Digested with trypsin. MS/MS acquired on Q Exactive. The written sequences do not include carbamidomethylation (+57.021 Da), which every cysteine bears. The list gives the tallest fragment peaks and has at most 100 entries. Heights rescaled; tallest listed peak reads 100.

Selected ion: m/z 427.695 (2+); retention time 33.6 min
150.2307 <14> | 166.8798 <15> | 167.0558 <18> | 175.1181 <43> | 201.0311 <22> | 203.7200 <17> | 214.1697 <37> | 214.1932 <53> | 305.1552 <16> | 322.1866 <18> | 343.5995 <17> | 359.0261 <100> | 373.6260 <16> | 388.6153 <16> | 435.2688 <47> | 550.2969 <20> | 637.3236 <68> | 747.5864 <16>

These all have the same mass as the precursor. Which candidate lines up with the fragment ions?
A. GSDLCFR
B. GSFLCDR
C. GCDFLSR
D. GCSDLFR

D. The counts of b and y ions that match are 2 for A, 1 for B, 2 for C and 5 for D.

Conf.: 99%
Peaks accounted for: 175.12 y1, 305.16 y2-NH3, 322.19 y2, 435.27 y3, 550.30 y4, 637.32 y5